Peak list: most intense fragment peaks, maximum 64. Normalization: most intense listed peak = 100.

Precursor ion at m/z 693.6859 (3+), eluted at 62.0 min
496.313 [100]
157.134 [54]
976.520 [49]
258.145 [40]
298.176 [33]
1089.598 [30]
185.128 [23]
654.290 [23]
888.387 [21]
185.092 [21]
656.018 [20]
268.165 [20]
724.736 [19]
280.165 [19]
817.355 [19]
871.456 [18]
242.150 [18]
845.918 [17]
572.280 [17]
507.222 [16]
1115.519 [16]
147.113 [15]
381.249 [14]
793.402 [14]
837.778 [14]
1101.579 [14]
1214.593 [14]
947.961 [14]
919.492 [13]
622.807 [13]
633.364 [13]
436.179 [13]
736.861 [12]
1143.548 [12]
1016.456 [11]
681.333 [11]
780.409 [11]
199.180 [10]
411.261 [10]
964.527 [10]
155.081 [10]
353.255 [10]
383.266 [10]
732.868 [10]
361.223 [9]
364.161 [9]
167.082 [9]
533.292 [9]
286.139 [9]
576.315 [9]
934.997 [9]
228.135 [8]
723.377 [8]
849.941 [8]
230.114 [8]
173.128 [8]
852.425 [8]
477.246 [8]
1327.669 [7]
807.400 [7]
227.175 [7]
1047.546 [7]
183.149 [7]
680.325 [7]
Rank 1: ALGFPEHLVVQAYFAC(cam)EK
Posterior probability: 0.99
Mods: carbamidomethylation on C16; Formula: C97H143N23O26S; Calculated monoisotopic mass: 2078.0295 Da; Precursor error: +3.0 ppm; Cleavages seen: 13 of 17; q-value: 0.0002; Taxon: Psylliodes chrysocephalus; Precursor neutral mass: 2078.036 Da; Stretches of unproven order: A1-L2, P5-E6, A15-E17
Assignments: 147.113 (y1); 507.222 (y4); 654.290 (y5); 817.355 (y6); 888.387 (y7); 1016.456 (y8); 1115.519 (y9); 1214.593 (y10); 1327.669 (y11); 732.868 (y12^2); 845.918 (y14^2); 947.961 (y16^2); 185.128 (b2); 242.150 (b3); 964.527 (b9); 258.145 (y2-H2O); 157.134 (a2); 364.161 (int PEH); 477.246 (int PEHL); 576.315 (int PEHLV)

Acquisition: Organism of origin: Psylliodes chrysocephalus. Recorded for this sample: material: whole body, adult females (pool of 4). The digestion used trypsin. These are HCD spectra acquired on Q Exactive.